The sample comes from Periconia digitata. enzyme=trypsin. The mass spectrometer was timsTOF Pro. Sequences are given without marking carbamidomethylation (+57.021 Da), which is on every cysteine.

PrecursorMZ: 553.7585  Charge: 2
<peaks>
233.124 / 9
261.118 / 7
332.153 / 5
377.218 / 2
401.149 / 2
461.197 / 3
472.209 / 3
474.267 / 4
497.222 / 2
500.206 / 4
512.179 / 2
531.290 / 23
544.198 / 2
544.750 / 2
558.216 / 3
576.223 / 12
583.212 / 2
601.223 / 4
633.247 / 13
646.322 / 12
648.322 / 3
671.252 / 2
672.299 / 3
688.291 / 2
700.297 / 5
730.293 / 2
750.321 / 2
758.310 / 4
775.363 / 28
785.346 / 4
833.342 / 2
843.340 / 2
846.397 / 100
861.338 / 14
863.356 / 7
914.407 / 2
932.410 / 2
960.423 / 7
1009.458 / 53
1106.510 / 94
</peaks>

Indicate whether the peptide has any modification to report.
Negative.

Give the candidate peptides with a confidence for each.
PYAEDGPMVK (confidence 99%)

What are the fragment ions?
y_8 at 846.397, prec at 1106.510, y_9 at 1009.458, y_7 at 775.363, y_5 at 531.290, b_8 at 861.338, b_6 at 633.247, y_6 at 646.322, b_5 at 576.223, a_2 at 233.124, b_9 at 960.423, b_2 at 261.118, b_3 at 332.153, y_4 at 474.267, b_5-H2O at 558.216, b_4 at 461.197, a_9 at 932.410, b_7 at 730.293, a_8 at 833.342, int(DGPM) at 401.149, y_3 at 377.218, prec-H2O++ at 544.750, b_8-H2O at 843.340

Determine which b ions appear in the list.
b2, b3, b4, b5, b6, b7, b8 and b9.

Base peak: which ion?
The m/z 846.397 peak is y_8, meaning the last 8 residues (AEDGPMVK), charge 1+.